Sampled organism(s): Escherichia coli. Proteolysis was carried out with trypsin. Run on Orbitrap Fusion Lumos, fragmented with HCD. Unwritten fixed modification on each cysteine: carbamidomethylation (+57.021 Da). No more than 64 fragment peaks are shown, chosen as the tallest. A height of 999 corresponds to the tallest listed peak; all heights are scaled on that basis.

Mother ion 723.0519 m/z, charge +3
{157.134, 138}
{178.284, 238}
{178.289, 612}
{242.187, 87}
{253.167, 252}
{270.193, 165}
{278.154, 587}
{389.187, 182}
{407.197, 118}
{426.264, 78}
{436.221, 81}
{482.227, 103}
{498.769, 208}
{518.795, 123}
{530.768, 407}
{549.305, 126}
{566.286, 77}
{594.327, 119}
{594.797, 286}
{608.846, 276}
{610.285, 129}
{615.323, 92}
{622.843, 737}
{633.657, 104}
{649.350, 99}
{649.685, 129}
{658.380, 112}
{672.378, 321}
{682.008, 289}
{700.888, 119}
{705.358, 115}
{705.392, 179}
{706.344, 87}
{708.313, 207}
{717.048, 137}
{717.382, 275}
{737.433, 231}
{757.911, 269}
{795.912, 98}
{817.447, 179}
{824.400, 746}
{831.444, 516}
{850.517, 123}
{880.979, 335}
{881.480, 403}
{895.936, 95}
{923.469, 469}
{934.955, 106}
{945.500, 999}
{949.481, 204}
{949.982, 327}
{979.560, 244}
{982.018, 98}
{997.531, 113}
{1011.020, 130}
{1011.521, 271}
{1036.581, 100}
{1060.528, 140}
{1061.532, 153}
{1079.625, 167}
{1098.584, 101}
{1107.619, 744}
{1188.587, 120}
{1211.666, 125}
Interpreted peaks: 278.154 [y2 +MK] | 407.197 [y3 +E] | 824.400 [y7] | 923.469 [y8 +V] | 1060.528 [y9 +H] | 530.768 [y9++] | 566.286 [y10++ +A] | 1188.587 [y11 +G] | 594.797 [y11++] | 949.481 [y18++] | 270.193 [b2 +LR] | 737.433 [b7] | 850.517 [b8 +L] | 979.560 [b9 +E] | 1036.581 [b10 +G] | 518.795 [b10++] | 1107.619 [b11 +A] | 622.843 [b12++ +H] | 672.378 [b13++ +V] | 700.888 [b14++ +G] | 757.911 [b15++ +N] | 831.444 [b16++ +F] | 880.979 [b17++ +V] | 945.500 [b18++ +E] | 1011.020 [b19++ +M] | 389.187 [y3-H2O] | 253.167 [b2-NH3] | 1079.625 [a11] | 717.048 [parent-H2O+++] | 717.382 [parent-NH3+++] | 881.480 [b17++ isotope] | 949.982 [y18++ isotope] | 1011.521 [b19++ isotope] | 1061.532 [y9 isotope]
Candidate peptides:
  LRPGAELLEGAHVGNFVEMK [0.99]
Mods: none
Elemental formula: C96H155N27O28S
Error: +3.8 ppm
Share of listed intensity explained: 70%
Cleavages seen: 14 of 19
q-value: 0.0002
Protein match: Bifunctional protein GlmU (glmU, P0ACC8)
Precursor neutral mass: 2166.134 Da
Stretches of unproven order: L1-R2, P3-L7